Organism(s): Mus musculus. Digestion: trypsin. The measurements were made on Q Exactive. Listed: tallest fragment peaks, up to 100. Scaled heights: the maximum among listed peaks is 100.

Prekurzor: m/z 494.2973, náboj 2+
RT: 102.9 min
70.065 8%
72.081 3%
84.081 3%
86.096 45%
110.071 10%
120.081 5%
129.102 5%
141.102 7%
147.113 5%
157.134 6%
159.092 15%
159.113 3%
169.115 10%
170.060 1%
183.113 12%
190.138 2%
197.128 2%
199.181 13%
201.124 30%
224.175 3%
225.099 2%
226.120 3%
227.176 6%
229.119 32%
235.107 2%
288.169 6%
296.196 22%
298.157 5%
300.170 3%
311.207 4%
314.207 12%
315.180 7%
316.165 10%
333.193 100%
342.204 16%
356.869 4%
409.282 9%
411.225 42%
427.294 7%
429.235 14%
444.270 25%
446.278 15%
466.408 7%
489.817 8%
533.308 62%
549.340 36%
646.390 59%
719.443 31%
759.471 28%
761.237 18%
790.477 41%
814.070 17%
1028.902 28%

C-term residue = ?
K, that is, lysine.

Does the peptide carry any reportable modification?
Modifications to report: none.

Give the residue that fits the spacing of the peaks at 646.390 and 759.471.
The residue matching the gap of 113.081 is leucine or isoleucine (L/I), residue mass 113.084.

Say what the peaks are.
147.113 (y1 +K), 333.193 (y2 +W), 446.278 (y3 +I), 533.308 (y4 +S), 646.390 (y5 +I), 759.471 (y6 +L), 229.119 (b2 +LD), 342.204 (b3 +L), 129.102 (y1-H2O), 315.180 (y2-H2O), 316.165 (y2-NH3), 201.124 (a2), 314.207 (a3), 199.181 (LI-CO internal), 227.176 (LI internal), 300.170 (IW internal), 427.294 (LISI internal), 429.235 (DLIS internal), 84.081 (imm K-NH3), 86.096 (imm L/I), 159.092 (imm W)

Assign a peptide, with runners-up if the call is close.
LDLISIWK
Estimated probability: 99%